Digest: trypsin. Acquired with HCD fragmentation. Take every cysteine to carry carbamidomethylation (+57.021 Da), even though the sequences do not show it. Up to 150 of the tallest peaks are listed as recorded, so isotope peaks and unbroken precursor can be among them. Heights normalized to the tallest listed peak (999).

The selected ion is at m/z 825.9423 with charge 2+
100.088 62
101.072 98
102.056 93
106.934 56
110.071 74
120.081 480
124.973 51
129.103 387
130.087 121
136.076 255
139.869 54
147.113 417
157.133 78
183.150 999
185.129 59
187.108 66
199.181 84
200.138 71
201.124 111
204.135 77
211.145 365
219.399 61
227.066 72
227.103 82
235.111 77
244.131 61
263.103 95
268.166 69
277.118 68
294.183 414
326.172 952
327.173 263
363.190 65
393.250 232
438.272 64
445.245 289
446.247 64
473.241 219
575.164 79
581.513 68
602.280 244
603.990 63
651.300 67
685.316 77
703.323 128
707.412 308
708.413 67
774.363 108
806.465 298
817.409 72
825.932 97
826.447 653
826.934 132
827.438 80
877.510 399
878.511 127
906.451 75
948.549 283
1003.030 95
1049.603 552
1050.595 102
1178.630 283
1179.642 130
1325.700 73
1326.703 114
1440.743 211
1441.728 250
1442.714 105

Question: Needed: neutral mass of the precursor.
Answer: Result 1649.870 Da; calc: (m/z − 1.00728) × 2.

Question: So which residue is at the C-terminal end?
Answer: The residue is lysine (K).

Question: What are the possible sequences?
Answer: PLDFETAAVSNIVFK (99%)

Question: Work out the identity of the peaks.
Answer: y(1) at 147.113 | y(2) at 294.183 | y(3) at 393.250 | y(6) at 707.412 | y(7) at 806.465 | y(8) at 877.510 | y(9) at 948.549 | y(10) at 1049.603 | y(11) at 1178.630 | y(12) at 1325.700 | y(13) at 1440.743 | b(2) at 211.145 | b(3) at 326.172 | b(4) at 473.241 | b(5) at 602.280 | b(6) at 703.323 | b(7) at 774.363 | y(1)-H2O at 129.103 | y(1)-NH3 at 130.087 | b(6)-H2O at 685.316 | a(2) at 183.150 | a(4) at 445.245 | internal VS at 187.108 | internal TAA at 244.131 | internal DF at 263.103 | internal FE at 277.118 | imm E at 102.056 | imm F at 120.081 | b(3) isotope at 327.173 | a(4) isotope at 446.247 | y(6) isotope at 708.413 | y(8) isotope at 878.511 | y(11) isotope at 1179.642 | y(12) isotope at 1326.703

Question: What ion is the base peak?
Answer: Ion: a(2). m/z: 183.150. Corresponds to the first 2 residues (PL), charge 1+, minus CO.